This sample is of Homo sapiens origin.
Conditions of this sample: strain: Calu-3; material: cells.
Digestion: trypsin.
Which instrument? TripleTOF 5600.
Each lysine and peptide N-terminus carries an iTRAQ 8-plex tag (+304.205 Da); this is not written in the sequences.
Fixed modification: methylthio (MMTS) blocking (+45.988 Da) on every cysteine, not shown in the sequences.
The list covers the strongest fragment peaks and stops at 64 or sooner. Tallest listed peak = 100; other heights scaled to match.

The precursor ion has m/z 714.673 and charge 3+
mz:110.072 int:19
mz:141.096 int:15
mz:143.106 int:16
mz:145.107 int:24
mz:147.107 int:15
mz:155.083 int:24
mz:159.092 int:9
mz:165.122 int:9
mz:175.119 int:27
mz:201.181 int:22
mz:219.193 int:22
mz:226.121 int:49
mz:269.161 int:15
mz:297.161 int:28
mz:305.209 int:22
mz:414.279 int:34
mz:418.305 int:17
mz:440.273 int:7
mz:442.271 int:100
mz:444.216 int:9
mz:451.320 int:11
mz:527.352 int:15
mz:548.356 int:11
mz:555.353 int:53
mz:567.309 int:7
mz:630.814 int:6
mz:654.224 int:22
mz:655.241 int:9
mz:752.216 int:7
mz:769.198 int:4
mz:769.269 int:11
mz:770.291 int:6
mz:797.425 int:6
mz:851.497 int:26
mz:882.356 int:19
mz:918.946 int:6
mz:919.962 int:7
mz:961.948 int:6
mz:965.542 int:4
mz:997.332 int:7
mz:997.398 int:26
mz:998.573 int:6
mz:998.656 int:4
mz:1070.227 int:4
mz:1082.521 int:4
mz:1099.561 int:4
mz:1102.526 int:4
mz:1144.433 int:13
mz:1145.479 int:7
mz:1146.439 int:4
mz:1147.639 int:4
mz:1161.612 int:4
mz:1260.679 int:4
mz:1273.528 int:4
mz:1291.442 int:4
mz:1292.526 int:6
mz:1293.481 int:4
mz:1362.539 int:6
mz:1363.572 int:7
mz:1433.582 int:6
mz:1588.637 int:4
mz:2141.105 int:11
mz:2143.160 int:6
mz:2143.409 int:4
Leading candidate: HIPGAAFFDIDQCSDR
Chance of being right: 99%
Not ruled out: none in contention
Modified residues: only the fixed ones
Chemical formula: C86[13C]7H140N25[15N]O28S2
Explained intensity: 44%
Cleavages seen: 10 of 15
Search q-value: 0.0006
Protein: 3-mercaptopyruvate sulfurtransferase (MPST, P25325)
Annotation: 175.119: y1 +R; 654.224: y5; 769.269: y6 +D; 882.356: y7 +I; 1144.433: y9 +FD; 1362.539: y11 +AF; 1433.582: y12 +A; 442.271: b1 +H; 555.353: b2 +I; 851.497: b6; 998.573: b7 +F; 1260.679: b9 +FD; 414.279: a1; 527.352: a2; 155.083: int(PG); 110.072: imm. H